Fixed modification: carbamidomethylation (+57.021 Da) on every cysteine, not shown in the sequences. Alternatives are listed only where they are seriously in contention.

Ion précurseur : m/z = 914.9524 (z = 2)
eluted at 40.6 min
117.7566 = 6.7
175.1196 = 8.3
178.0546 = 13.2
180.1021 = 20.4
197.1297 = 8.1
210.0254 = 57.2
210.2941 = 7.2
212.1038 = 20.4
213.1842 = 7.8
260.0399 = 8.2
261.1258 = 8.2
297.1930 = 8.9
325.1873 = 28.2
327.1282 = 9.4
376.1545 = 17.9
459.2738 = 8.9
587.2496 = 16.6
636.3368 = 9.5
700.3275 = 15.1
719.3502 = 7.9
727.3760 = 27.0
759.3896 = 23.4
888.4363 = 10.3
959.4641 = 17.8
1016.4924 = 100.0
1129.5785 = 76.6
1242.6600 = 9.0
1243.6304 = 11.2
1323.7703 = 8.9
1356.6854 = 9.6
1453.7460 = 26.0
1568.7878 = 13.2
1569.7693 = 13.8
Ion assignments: y1 175.1196 | b2-64 197.1297 | int PN 212.1038 | b2 261.1258 | int PNI 325.1873 | int DPN 327.1282 | b3 376.1545 | y4 459.2738 | b5 587.2496 | b6-64 636.3368 | b6 700.3275 | y13^2 727.3760 | y6 759.3896 | y7 888.4363 | y8 959.4641 | y9 1016.4924 | y10 1129.5785 | y11 1242.6600 | y12 1356.6854 | y13 1453.7460 | y14 1568.7878
Potential peptides: {"IM(ox)DPNIIGAEHYNVAR": 0.99}
Calculated mass: 1827.8938 Da | Mass error: -1.9 ppm | Intensity explained: 73% | Observed mass: 1827.890 Da

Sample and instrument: The digest was prepared with trypsin. The spectra come from Q Exactive, and fragmentation was by HCD.